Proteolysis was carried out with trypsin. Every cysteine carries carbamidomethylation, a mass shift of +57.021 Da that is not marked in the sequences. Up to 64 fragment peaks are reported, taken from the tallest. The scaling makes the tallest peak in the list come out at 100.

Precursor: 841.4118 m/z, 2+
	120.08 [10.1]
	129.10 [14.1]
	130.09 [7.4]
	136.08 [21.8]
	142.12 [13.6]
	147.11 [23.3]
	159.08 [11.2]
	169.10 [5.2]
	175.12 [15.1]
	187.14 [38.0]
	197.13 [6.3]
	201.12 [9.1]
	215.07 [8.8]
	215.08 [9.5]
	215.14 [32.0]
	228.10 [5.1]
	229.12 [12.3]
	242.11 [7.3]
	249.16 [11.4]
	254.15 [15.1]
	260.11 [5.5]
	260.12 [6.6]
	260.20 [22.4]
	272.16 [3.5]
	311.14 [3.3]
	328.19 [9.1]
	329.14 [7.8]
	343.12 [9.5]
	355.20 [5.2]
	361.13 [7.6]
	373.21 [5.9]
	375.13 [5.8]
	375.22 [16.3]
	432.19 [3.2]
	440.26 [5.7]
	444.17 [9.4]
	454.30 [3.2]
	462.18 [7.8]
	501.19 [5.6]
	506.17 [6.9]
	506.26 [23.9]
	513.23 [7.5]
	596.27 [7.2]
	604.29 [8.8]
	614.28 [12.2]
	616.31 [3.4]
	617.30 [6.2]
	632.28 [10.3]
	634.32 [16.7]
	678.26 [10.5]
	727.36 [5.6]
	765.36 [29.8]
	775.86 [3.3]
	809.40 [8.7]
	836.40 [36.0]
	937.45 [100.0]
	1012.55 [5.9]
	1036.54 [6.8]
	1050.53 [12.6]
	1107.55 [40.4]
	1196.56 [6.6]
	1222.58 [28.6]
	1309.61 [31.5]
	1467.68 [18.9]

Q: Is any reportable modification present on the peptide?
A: No, there is none to report.

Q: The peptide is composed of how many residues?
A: 16 residues in total.

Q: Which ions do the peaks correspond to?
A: 147.11 y1 +K; 260.20 y2 +I; 375.22 y3 +D; 506.26 y4 +M; 634.32 y5 +Q; 765.36 y6 +M; 836.40 y7 +A; 937.45 y8 +T; 1050.53 y9 +I; 1107.55 y10 +G; 1222.58 y11 +D; 1309.61 y12 +S; 1467.68 y14 +GT; 215.14 b2 +IT; 272.16 b3 +G; 373.21 b4 +T; 632.28 b7 +SDG; 129.10 y1-H2O; 130.09 y1-NH3; 616.31 y5-H2O; 617.30 y5-NH3; 775.86 y15-H2O^2+; 197.13 b2-H2O; 254.15 b3-H2O; 355.20 b4-H2O; 614.28 b7-H2O; 727.36 b8-H2O; 187.14 a2; 604.29 a7; 159.08 internal-TG; 201.12 internal-DI-CO; 229.12 internal-DI; 242.11 internal-TGT-H2O; 260.11 internal-MQ; 260.12 internal-TGT; 361.13 internal-GTSD; 375.13 internal-QMD; 432.19 internal-TAMQ; 462.18 internal-AMQM; 506.17 internal-MQMD

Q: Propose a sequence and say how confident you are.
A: ITGTSDGITAMQMDIK - 99%

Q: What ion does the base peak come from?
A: The m/z 937.45 peak is y8, meaning the last 8 residues (TAMQMDIK), charge 1+.

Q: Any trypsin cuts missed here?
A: No, none.